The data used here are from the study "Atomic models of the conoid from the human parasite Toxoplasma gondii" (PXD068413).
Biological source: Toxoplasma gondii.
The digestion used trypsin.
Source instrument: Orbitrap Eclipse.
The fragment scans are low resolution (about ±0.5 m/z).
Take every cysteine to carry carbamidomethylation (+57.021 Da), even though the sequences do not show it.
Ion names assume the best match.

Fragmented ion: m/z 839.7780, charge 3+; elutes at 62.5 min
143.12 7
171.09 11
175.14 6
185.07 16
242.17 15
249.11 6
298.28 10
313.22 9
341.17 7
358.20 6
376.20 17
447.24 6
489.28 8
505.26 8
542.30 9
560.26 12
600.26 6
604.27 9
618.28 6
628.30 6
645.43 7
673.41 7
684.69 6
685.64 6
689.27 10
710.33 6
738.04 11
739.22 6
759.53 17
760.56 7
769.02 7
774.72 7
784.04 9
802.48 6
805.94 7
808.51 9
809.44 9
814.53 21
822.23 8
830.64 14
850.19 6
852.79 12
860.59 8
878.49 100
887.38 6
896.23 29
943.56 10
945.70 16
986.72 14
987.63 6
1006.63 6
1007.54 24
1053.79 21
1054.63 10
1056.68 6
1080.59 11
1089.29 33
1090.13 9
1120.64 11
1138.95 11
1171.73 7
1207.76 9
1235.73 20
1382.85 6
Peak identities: 175.14 (y1 +R); 604.27 (y6); 986.72 (y10); 852.79 (y18 2+); 896.23 (y19 2+ +S); 945.70 (y20 2+ +V); 1053.79 (y22 2+ +SE); 1089.29 (y23 2+ +A); 1138.95 (y24 2+ +V); 171.09 (b2 +GL); 242.17 (b3 +A); 341.17 (b4 +V); 628.30 (b7 +ASE); 814.53 (b9 +VS); 358.20 (y3-NH3); 805.94 (b18-H2O 2+); 143.12 (a2); 313.22 (a4); 759.53 (y16 2+ or y24 3+); 987.63 (y10 isotope)
Ranked matches:
- GLAVASEVSSVSAGSTKPEGVGTALSR [secure]
Modifications: none
Molecular formula: C105H181N31O40
Protein: Ig-like domain-containing protein (TGME49_242780, S8F9Y6)
Location: 180-206
Organism: Toxoplasma gondii
Order taken from the database: G1-L2, S6-E7, S10-K17, P18-V21, G22-S26